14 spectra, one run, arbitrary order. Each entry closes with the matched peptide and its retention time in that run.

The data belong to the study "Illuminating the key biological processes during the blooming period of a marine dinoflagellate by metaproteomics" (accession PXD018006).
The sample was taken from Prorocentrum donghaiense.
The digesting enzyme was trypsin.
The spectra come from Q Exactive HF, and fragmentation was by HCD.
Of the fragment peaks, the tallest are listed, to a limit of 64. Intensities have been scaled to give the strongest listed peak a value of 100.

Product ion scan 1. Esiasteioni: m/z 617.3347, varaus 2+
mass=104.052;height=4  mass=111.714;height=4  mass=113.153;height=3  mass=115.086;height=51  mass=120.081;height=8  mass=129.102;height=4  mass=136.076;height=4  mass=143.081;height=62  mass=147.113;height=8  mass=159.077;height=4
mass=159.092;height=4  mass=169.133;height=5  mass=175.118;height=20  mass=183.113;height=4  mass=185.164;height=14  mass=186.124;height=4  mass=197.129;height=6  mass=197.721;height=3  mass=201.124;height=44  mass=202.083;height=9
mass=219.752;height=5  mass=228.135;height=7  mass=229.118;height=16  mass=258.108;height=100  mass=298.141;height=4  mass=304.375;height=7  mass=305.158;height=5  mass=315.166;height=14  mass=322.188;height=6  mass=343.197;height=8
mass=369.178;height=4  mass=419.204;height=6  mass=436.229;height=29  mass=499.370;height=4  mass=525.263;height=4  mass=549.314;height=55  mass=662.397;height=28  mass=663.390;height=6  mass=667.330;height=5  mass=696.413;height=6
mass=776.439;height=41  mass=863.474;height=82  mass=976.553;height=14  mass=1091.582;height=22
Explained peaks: y1 +R (175.118); y2 +F (322.188); y3 +N (436.229); y4 +I (549.314); y5 +I (662.397); y6 +N (776.439); y7 +S (863.474); y8 +L (976.553); y9 +D (1091.582); b2 +AA (143.081); b3 +D (258.108); y2-NH3 (305.158); y3-NH3 (419.204); a2 (115.086); int. LS-H2O (183.113); int. LS (201.124); int. SN (202.083); int. NI (228.135); int. DL (229.118); int. LSN (315.166); imm. F (120.081)
Peptide candidates:
  AADLSNIINFR | 0.99
Elution time: 42.9 minutes

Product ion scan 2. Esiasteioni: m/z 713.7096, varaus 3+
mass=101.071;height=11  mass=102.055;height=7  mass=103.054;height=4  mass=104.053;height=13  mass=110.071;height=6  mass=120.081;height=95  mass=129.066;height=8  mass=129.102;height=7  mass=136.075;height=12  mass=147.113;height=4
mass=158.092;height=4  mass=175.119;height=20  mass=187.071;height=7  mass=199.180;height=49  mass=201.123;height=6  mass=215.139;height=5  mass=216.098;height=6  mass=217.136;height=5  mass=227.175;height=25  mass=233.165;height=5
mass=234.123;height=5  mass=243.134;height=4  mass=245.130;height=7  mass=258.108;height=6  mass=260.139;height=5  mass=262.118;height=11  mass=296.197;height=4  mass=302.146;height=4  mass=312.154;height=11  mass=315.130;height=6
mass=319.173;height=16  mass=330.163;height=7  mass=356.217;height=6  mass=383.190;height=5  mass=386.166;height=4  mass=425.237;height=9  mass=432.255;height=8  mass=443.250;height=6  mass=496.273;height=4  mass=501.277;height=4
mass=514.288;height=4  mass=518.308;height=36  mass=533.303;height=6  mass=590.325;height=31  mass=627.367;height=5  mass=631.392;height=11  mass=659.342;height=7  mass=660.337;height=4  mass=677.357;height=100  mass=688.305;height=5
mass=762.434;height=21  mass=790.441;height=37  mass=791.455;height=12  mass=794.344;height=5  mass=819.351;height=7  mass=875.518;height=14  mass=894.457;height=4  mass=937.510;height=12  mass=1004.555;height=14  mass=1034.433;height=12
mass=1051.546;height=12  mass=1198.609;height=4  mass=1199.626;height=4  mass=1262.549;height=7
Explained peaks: y1 +R (175.119); y3 +GS (319.173); y4 +L (432.255); y5 +T (533.303); y6 +G (590.325); y7 +S (677.357); y8 +I (790.441); y9 +F (937.510); y10 +N (1051.546); y11 +F (1198.609); b2 +LI (227.175); b3 +E (356.217); b4 +S (443.250); b6 +LA (627.367); y1-NH3 (158.092); y3-NH3 (302.146); y7-H2O (659.342); y7-NH3 (660.337); b4-H2O (425.237); a2 (199.180); int. AG (129.066); int. GE (187.071); int. SL (201.123); int. TL (215.139); int. FN-CO (234.123); int. IE (243.134); int. EQ (258.108); int. FN (262.118); int. IES-H2O (312.154); int. GEQ (315.130); int. IES (330.163); int. AGEQ (386.166); imm. Q (101.071); imm. E (102.055); imm. F (120.081)
Peptide candidates:
  LIESLAGEQFNFISGTLGSR | 0.98
Elution time: 53.0 minutes

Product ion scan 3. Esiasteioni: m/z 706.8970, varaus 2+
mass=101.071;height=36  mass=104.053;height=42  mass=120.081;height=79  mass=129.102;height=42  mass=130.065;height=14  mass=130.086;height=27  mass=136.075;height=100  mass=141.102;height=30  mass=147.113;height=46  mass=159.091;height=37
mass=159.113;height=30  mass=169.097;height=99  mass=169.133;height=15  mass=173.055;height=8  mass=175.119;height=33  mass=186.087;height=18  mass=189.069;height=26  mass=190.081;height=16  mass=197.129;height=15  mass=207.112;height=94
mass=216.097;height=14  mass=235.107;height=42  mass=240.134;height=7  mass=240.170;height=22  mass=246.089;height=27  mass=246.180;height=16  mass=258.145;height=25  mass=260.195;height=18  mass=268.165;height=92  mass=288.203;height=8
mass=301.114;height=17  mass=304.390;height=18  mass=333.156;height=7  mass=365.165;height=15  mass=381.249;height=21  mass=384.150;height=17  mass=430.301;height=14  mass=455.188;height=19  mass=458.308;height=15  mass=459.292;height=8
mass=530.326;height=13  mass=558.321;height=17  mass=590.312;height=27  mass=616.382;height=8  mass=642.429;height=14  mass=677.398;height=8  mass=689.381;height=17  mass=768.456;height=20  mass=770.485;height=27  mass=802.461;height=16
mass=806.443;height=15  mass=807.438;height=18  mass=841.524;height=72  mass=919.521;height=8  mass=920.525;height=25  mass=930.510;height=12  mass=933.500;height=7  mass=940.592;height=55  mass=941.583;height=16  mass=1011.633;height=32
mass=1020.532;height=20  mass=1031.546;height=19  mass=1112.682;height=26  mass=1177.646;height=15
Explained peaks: y1 +R (175.119); y2 +L (288.203); y4 +AV (458.308); y6 +AL (642.429); y7 +Q (770.485); y8 +A (841.524); y9 +V (940.592); y10 +A (1011.633); b4-H2O (384.150); b5-H2O (455.188); imm. Q (101.071)
Peptide candidates:
  EGQSAVAQALAVLR | 0.99
Elution time: 49.1 minutes

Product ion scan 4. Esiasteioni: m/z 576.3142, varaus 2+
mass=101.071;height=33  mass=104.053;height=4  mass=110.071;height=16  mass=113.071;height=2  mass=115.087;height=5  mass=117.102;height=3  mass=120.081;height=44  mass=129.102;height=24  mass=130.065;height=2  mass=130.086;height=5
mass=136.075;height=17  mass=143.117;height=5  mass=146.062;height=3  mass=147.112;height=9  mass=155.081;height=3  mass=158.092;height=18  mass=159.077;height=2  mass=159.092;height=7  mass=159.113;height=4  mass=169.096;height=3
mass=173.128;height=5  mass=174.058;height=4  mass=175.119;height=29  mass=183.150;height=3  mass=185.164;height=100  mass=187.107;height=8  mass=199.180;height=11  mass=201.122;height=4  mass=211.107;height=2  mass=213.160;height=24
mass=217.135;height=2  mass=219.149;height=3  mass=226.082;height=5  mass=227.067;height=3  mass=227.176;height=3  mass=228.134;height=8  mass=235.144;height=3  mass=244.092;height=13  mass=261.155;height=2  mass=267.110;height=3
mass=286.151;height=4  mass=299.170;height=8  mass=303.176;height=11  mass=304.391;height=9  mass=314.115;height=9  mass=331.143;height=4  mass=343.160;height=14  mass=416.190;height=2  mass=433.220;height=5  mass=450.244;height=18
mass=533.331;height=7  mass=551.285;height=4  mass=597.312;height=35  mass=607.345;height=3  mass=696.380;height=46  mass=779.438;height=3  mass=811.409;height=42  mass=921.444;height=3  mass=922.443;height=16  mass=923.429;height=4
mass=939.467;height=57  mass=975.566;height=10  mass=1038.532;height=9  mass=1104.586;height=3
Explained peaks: y1 +R (175.119); y2 +Q (303.176); y3 +F (450.244); y4 +F (597.312); y5 +V (696.380); y6 +D (811.409); y7 +Q (939.467); y8 +V (1038.532); b2 +IV (213.160); y1-NH3 (158.092); y2-NH3 (286.151); y3-NH3 (433.220); y7-NH3 (922.443); a2 (185.164); int. VQ (228.134); int. QD (244.092); int. VQD (343.160); imm. Q (101.071); imm. F (120.081)
Peptide candidates:
  IVQDVFFQR | 0.99
Elution time: 37.0 minutes

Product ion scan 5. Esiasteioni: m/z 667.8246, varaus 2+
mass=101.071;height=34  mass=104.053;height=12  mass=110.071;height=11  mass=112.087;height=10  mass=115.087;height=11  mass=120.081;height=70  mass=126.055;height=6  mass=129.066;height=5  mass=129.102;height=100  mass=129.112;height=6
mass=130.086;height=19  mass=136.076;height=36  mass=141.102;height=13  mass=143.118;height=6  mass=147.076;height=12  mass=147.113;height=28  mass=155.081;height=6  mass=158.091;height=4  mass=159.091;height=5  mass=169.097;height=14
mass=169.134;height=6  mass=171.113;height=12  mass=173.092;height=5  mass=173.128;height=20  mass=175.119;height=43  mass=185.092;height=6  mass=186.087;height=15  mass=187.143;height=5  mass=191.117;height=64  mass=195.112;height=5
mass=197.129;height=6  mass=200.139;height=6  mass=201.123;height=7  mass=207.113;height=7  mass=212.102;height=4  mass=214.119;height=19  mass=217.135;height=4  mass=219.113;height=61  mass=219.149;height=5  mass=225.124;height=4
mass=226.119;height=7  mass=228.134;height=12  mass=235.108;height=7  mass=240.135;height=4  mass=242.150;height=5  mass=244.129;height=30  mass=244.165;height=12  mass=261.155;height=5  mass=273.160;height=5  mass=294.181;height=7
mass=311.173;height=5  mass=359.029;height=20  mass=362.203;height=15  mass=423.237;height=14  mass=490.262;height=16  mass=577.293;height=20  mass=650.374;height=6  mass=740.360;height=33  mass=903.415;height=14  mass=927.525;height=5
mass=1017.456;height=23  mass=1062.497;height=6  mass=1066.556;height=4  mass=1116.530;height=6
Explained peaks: y1 +K (147.113); y3 +GG (261.155); y4 +T (362.203); y6 +GA (490.262); y7 +S (577.293); y8 +Y (740.360); y9 +Y (903.415); y10 +N (1017.456); y11 +V (1116.530); b2 +AF (219.113); y1-H2O (129.102); y1-NH3 (130.086); y3-NH3 (244.129); a2 (191.117); int. GA-CO (101.071); int. GA (129.066); int. AT-H2O (155.081); int. AT (173.092); int. VN (214.119); imm. F (120.081); imm. Y (136.076)
Peptide candidates:
  AFVNYYSGATGGK | 0.99
Elution time: 29.1 minutes

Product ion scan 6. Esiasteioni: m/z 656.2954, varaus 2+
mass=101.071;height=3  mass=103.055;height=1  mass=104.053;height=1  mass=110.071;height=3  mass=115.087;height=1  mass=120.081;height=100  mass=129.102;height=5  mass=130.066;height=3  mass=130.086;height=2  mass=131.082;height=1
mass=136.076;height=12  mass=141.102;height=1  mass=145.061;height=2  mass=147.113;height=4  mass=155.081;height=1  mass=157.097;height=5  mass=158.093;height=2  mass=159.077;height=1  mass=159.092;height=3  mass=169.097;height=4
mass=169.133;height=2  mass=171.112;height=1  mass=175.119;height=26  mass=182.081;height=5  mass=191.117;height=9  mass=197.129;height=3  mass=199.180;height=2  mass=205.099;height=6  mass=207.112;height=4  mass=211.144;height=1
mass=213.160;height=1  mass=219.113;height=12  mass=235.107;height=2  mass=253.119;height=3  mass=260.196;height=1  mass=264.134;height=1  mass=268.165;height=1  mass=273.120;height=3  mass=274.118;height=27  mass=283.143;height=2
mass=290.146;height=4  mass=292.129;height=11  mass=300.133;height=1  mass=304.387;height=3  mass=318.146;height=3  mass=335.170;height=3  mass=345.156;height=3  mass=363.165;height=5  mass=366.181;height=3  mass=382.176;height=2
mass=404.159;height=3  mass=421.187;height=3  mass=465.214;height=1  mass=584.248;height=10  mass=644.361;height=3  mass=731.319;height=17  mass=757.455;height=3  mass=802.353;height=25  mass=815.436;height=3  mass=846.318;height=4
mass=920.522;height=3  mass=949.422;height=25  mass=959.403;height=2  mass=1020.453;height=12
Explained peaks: y1 +R (175.119); y2 +D (290.146); y3 +M (421.187); y4 +Y (584.248); y5 +F (731.319); y6 +A (802.353); y7 +F (949.422); y8 +A (1020.453); b2 +GS (145.061); b3 +F (292.129); b4 +A (363.165); y1-NH3 (158.093); y2-NH3 (273.120); y3-NH3 (404.159); b3-H2O (274.118); b4-H2O (345.156); a3 (264.134); a4 (335.170); int. FA-CO (191.117); int. SF-CO (207.112); int. FA (219.113); int. SF (235.107); int. FAF (366.181); int. AFY (382.176); imm. M (104.053); imm. F (120.081); imm. Y (136.076)
Peptide candidates:
  GSFAFAFYMDR | 0.99
Elution time: 49.9 minutes

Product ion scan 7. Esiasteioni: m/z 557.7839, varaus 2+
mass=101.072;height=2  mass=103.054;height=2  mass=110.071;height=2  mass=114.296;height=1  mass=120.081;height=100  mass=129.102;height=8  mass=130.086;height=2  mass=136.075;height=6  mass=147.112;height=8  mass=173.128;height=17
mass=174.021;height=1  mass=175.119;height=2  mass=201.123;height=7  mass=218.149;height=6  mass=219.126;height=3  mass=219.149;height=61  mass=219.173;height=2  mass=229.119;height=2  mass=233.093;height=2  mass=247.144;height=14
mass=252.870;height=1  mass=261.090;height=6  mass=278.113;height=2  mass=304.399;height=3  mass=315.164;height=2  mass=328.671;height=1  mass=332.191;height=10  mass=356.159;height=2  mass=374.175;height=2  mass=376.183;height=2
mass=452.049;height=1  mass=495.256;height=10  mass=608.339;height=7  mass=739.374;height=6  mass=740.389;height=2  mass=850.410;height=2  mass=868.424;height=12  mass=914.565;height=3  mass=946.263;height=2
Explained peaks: y1 +K (147.112); y2 +A (218.149); y3 +N (332.191); y4 +Y (495.256); y5 +L (608.339); y6 +M (739.374); y7 +E (868.424); b2 +FV (247.144); b3 +E (376.183); y1-H2O (129.102); y1-NH3 (130.086); y2-NH3 (201.123); y3-NH3 (315.164); y7-H2O (850.410); a2 (219.149); int. VE (229.119); int. EM-CO (233.093); int. EM (261.090); int. YN (278.113); int. EML (374.175); imm. F (120.081); imm. Y (136.075)
Peptide candidates:
  FVEMLYNAK | 0.99
Elution time: 34.9 minutes

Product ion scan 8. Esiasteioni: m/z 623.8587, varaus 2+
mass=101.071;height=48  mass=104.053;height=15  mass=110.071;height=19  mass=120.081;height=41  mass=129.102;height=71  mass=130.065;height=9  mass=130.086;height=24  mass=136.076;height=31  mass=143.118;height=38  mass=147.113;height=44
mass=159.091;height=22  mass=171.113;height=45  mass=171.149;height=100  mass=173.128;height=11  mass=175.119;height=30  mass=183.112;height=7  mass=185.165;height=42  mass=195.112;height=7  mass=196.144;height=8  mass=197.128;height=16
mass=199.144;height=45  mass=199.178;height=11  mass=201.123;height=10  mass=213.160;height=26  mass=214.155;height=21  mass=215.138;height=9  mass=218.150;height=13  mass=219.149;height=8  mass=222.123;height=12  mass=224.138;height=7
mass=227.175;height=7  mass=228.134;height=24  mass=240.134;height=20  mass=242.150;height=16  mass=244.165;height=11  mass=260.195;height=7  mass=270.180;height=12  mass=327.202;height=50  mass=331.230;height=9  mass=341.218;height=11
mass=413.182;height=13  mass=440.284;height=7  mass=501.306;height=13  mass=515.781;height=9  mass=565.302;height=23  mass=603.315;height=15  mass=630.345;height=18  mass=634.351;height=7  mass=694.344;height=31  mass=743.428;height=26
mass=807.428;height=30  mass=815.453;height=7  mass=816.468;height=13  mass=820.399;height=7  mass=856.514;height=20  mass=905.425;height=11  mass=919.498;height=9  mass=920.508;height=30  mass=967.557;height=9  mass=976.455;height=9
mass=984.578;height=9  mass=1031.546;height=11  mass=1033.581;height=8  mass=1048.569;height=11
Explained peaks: y1 +K (147.113); y2 +A (218.150); y3 +L (331.230); y5 +SM[Oxidation] (565.302); y6 +E (694.344); y7 +L (807.428); y8 +L (920.508); y9 +Q (1048.569); b2 +VV (199.144); b3 +Q (327.202); b4 +L (440.284); y1-H2O (129.102); y1-NH3 (130.086); y2-NH3 (201.123); y5-CH4SO (501.306); y6-CH4SO (630.345); y7-CH4SO (743.428); y8-CH4SO (856.514); y9-NH3 (1031.546); y9-H2O 2+ (515.781); a2 (171.149); int. VQL (341.218); imm. Q (101.071); imm. M (104.053)
Peptide candidates:
  VVQLLESM[Oxidation]LAK | 0.99
Elution time: 36.1 minutes

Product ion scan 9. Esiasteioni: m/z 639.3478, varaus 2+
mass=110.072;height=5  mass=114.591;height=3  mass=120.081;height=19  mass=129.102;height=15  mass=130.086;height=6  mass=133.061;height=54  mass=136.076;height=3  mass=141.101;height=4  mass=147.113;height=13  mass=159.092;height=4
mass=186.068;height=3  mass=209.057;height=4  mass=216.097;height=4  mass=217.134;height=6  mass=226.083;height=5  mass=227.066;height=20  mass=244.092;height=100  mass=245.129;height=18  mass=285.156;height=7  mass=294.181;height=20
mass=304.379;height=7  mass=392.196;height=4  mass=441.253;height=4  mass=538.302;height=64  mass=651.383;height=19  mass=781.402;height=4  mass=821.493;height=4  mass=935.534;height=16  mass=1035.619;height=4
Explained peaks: y1 +K (147.113); y2 +F (294.181); y3 +F (441.253); y4 +P (538.302); y5 +L (651.383); y7 +GI (821.493); y8 +N (935.534); b2 +DQ (244.092); y1-H2O (129.102); y1-NH3 (130.086); b2-H2O (226.083); b2-NH3 (227.066); a2 (216.097); int. PF-CO (217.134); int. PF (245.129); int. NGI (285.156); int. PFF (392.196); imm. F (120.081)
Peptide candidates:
  DQVNGILPFFK | 0.99
Elution time: 52.0 minutes

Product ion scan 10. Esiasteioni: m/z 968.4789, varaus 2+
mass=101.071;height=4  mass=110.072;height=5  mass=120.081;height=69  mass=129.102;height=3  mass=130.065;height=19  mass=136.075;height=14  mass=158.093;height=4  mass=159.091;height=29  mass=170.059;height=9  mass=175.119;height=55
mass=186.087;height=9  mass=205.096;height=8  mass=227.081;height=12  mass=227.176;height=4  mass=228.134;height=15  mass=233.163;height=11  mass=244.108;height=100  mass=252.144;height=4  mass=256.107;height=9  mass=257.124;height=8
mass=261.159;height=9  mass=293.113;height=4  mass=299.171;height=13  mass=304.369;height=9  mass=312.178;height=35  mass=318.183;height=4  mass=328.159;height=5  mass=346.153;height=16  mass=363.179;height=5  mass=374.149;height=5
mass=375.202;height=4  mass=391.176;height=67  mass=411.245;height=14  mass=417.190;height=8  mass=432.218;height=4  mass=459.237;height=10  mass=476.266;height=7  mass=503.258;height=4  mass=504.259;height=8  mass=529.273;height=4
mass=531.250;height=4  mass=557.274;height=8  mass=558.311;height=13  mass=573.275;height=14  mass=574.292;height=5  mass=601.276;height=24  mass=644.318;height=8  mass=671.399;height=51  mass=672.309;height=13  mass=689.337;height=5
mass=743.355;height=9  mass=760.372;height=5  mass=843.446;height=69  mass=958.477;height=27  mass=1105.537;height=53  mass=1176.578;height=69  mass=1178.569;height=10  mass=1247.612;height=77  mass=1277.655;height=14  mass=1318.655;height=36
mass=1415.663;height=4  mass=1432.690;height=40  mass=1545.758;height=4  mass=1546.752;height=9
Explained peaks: y1 +R (175.119); y2 +H (312.178); y3 +V (411.245); y4 +F (558.311); y5 +L (671.399); y7 +GD (843.446); y8 +D (958.477); y9 +F (1105.537); y10 +A (1176.578); y11 +A (1247.612); y12 +A (1318.655); y13 +N (1432.690); y14 +L (1545.758); b2 +WG (244.108); b3 +F (391.176); b4 +L (504.259); b6 +NA (689.337); b7 +A (760.372); y1-NH3 (158.093); y13-NH3 (1415.663); b5-NH3 (601.276); b6-NH3 (672.309); b7-NH3 (743.355); a3 (363.179); a4 (476.266); int. NA (186.087); int. GF (205.096); int. LN (228.134); int. FL-CO (233.163); int. NAA (257.124); int. FL (261.159); int. LNA (299.171); int. GFL (318.183); int. NAAA (328.159); int. FLN (375.202); imm. H (110.072); imm. F (120.081); imm. W (159.091)
Peptide candidates:
  WGFLNAAAFDGDLFVHR | 0.99
Elution time: 54.3 minutes

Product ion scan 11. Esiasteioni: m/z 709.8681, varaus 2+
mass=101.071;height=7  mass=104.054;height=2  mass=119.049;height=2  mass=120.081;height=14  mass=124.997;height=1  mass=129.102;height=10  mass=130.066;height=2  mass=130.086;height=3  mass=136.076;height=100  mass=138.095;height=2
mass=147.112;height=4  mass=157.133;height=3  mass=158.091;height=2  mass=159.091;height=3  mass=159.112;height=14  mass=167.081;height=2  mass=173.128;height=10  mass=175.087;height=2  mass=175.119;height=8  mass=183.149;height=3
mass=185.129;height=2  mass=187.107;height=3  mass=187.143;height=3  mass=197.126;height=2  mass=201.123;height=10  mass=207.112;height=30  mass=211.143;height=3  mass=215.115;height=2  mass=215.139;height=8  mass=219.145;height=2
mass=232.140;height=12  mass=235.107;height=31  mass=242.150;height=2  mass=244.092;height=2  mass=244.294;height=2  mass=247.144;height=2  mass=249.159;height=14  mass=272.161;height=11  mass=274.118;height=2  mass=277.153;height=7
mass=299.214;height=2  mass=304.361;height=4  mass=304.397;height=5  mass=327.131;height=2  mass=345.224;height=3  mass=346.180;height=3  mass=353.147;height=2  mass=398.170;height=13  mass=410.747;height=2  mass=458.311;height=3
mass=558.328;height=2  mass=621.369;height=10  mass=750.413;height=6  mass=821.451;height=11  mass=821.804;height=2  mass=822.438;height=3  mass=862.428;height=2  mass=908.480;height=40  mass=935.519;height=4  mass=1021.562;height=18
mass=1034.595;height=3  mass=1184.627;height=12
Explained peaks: y1 +R (175.119); y2 +G (232.140); y3 +I (345.224); y4 +L (458.311); y5 +Y (621.369); y6 +E (750.413); y7 +A (821.451); y8 +S (908.480); y9 +L (1021.562); y10 +Y (1184.627); b2 +AY (235.107); b3 +Y (398.170); y1-NH3 (158.091); y2-NH3 (215.115); a2 (207.112); int. LS-CO (173.128); int. LS (201.123); int. YL-CO (249.159); int. LSA (272.161); int. YL (277.153); int. YY (327.131); imm. Y (136.076)
Peptide candidates:
  AYYLSAEYLIGR | 0.99
Elution time: 45.0 minutes

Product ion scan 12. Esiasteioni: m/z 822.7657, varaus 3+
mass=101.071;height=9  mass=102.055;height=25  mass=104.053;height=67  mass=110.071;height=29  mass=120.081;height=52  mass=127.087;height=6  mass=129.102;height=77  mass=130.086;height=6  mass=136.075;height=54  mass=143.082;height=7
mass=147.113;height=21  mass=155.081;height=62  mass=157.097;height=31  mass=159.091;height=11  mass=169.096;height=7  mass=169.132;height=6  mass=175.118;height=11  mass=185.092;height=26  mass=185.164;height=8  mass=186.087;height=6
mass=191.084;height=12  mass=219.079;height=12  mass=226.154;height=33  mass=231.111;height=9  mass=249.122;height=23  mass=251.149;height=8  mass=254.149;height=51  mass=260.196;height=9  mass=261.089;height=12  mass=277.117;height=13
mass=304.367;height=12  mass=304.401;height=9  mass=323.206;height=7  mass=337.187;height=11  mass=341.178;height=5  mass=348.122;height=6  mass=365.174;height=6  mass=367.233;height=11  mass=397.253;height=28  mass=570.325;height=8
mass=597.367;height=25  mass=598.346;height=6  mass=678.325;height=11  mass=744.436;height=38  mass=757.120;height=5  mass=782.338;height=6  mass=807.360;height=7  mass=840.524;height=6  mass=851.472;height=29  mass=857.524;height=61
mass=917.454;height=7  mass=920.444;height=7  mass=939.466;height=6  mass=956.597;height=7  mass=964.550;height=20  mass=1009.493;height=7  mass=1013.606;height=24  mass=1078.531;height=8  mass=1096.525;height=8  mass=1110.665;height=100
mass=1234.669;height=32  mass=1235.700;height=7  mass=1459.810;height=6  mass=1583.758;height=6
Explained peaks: y1 +K (147.113); y2 +L (260.196); y3 +H (397.253); y5 +SL (597.367); y6 +F (744.436); y7 +L (857.524); y8 +V (956.597); y9 +G (1013.606); y10 +P (1110.665); b2 +EF (277.117); b8 (1009.493); b9 +S (1096.525); y1-H2O (129.102); y1-NH3 (130.086); b5-H2O (678.325); b6-H2O (807.360); b7-H2O (920.444); b9-H2O (1078.531); a1 (102.055); a2 (249.122); int. PG-CO (127.087); int. PG (155.081); int. GV (157.097); int. SM-CO (191.084); int. SM (219.079); int. LH (251.149); int. PGV (254.149); int. ME (261.089); int. SME (348.122); int. PGVL (367.233); imm. Q (101.071); imm. M (104.053); imm. H (110.071); imm. F (120.081); imm. Y (136.075)
Peptide candidates:
  EFYKQEIASMEPGVLFSLHLK | 0.99
Elution time: 51.4 minutes

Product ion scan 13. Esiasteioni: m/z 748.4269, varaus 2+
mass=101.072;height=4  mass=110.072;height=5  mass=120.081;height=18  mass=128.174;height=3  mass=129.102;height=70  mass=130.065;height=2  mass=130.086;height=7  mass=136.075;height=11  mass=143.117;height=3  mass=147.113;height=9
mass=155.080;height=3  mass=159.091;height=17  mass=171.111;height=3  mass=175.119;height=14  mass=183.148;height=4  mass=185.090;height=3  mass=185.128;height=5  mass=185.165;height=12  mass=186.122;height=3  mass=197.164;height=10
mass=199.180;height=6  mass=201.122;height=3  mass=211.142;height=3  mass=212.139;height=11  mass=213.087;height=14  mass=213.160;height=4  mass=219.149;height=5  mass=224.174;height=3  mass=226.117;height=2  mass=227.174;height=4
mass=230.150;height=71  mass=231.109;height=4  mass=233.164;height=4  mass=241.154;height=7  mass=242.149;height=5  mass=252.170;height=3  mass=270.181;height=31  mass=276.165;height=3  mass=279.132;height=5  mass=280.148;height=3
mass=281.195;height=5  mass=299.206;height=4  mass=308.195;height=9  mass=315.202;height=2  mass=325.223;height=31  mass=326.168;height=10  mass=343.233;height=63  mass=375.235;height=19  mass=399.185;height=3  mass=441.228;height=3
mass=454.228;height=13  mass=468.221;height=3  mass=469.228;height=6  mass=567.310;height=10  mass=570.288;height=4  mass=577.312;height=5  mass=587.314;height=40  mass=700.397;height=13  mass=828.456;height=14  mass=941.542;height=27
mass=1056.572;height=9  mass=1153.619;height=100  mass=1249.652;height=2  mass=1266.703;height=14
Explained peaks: y1 +R (175.119); y2 +T (276.165); y3 +V (375.235); y5 +PD (587.314); y6 +I (700.397); y7 +Q (828.456); y8 +L (941.542); y9 +D (1056.572); y10 +P (1153.619); y10 2+ (577.312); y11 +L (1266.703); b2 +TK (230.150); b3 +L (343.233); y5-NH3 (570.288); b2-H2O (212.139); b3-H2O (325.223); int. LP-CO (183.148); int. PD-CO (185.090); int. VT (201.122); int. LP (211.142); int. PD (213.087); int. LQ (242.149); int. LPD (326.168); int. PDLQ (454.228); int. PDLQI (567.310); imm. Q (101.072)
Peptide candidates:
  TKLPDLQIPDVTR | 0.99
Elution time: 38.5 minutes

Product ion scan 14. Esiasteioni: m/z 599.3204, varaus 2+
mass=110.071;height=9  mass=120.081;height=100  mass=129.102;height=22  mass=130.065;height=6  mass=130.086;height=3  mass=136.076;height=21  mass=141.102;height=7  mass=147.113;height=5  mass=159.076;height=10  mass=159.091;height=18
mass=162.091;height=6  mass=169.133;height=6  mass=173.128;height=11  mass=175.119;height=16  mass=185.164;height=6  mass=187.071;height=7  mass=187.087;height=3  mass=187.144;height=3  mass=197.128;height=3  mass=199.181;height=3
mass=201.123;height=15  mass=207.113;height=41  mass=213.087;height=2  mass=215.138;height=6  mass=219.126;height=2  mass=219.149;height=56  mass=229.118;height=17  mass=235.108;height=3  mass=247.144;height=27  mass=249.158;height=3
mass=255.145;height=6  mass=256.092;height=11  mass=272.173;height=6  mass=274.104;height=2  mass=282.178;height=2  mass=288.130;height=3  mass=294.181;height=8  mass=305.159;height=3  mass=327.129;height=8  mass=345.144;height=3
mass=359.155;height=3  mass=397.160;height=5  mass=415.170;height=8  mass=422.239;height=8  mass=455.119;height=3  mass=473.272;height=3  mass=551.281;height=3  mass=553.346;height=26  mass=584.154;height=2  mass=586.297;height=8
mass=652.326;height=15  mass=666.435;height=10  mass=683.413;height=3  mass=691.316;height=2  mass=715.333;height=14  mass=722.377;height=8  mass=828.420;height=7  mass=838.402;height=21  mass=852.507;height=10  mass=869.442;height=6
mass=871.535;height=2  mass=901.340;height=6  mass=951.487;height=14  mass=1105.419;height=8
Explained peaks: y1 +K (147.113); y2 +F (294.181); y4 +GA (422.239); y5 +E (551.281); y6 +T (652.326); y7 +W (838.402); y8 +I (951.487); b2 +FV (247.144); y1-H2O (129.102); y1-NH3 (130.086); a2 (219.149); int. EG-CO (159.076); int. EG (187.071); int. TEGA (359.155); imm. F (120.081); imm. W (159.091)
Peptide candidates:
  FVIWTEGAFK | 0.99
Elution time: 45.3 minutes